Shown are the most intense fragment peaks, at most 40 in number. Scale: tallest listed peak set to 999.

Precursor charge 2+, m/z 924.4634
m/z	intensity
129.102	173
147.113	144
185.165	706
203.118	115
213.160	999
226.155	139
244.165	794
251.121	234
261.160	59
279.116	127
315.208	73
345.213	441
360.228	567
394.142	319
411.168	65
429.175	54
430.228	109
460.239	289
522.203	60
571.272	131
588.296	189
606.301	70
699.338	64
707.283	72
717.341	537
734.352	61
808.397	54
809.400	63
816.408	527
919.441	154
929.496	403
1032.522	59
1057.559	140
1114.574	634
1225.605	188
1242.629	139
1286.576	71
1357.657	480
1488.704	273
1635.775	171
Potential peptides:
1. VIFMDQGQIVEQN[+0.9840]TPK (0.99)
PTMs: deamidation on N13
Molecular formula: C81H130N20O27S
Matched intensity: 94%
Cleavages seen: 14 of 15
Protein's organism: Paracoccus denitrificans
Order taken from the database: V1-I2
Matched peaks: 213.160 -> b2; 244.165 -> y2; 185.165 -> a2; 1114.574 -> y10; 360.228 -> b3; 717.341 -> y6; 816.408 -> y7; 1357.657 -> y12; 345.213 -> y3; 929.496 -> y8; 394.142 -> int FMD; 460.239 -> y4; 1488.704 -> y13; 251.121 -> int FM-CO; 588.296 -> y5; 1225.605 -> y11-NH3; 129.102 -> y1-H2O; 1635.775 -> y14; 919.441 -> b8; 147.113 -> y1; 1057.559 -> y9; 226.155 -> y2-H2O; 1242.629 -> y11; 571.272 -> y5-NH3; 279.116 -> int FM; 606.301 -> b5; 699.338 -> y6-H2O; 734.352 -> b6; 522.203 -> int FMDQ; 261.160 -> int IF; 1032.522 -> b9; 429.175 -> int DQGQ

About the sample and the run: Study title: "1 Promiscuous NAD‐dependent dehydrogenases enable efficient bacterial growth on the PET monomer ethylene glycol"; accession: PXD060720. Sample: Paracoccus denitrificans SD1. Sample details: material: cells. enzyme=trypsin. Note that the data were acquired on Orbitrap Exploris 480 with HCD fragmentation.